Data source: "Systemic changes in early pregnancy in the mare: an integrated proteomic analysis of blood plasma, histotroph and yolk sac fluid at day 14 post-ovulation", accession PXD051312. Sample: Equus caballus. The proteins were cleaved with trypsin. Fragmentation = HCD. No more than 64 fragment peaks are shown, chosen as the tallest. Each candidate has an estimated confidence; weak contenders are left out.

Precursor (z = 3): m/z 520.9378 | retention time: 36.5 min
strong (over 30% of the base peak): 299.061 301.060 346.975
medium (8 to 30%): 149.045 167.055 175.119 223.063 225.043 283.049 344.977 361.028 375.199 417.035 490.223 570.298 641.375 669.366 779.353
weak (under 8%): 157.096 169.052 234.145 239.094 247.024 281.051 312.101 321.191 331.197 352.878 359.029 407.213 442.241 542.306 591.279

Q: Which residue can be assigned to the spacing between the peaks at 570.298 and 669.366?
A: Observed 99.068, residue mass 99.068, matched to valine (V).

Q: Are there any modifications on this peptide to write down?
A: Modifications to report: none.

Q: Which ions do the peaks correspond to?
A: 175.12 = y1, 375.20 = y3, 490.22 = y4, 591.28 = y5, 779.35 = y7, 442.24 = b4, 570.30 = b5, 669.37 = b6, 542.31 = a5, 641.38 = a6

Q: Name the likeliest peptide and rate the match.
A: {"VADRQVISTTDAER": "99%"}

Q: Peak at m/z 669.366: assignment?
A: Assignment for m/z 669.366: b6, i.e. the first 6 residues (VADRQV), charge 1+.

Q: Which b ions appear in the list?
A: b4, b5 and b6.